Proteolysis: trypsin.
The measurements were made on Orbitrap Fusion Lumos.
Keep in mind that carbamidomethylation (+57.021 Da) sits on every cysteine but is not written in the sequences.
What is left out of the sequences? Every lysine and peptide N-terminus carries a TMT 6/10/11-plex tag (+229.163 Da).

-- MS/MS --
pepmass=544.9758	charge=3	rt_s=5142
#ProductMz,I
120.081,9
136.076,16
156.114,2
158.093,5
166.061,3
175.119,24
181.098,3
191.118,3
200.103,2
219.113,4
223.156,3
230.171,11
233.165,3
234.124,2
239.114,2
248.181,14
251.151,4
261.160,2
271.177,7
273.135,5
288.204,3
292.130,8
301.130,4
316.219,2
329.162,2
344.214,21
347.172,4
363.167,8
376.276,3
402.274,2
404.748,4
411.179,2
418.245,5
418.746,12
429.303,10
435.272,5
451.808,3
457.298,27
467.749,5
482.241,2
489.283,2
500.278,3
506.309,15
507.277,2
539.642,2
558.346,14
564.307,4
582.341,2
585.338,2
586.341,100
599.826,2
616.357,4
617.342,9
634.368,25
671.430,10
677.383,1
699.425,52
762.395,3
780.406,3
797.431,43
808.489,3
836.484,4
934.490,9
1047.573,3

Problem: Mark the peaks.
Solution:
120.08  immonium F
136.08  immonium Y
158.09  y1-17
175.12  y1
191.12  int AF-28
200.10  int QA
219.11  int AF
223.16  int LH-28
230.17  tag ion
233.17  int FL-28
251.15  int LH
261.16  int FL
271.18  y2-17
273.14  int HY-28
288.20  y2
292.13  int YQ
301.13  int HY
316.22  a1
344.21  b1
347.17  int QAF
363.17  int YQA
418.25  y3-17
418.75  b5^2+
429.30  a2
435.27  y3
457.30  b2
467.75  y7^2+
489.28  y4-17
500.28  b6^2+
506.31  y4
558.35  a3
564.31  b7^2+
586.34  b3
599.83  b8^2+
617.34  y5-17
634.37  y5
671.43  a4
699.43  b4
780.41  y6-17
797.43  y6
808.49  a5
836.48  b5
934.49  y7
1047.57  y8

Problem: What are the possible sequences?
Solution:
- NLELHYQAFLR	99%

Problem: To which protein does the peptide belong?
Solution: Plectin (Plec, Q9QXS1), residues 1073 to 1083.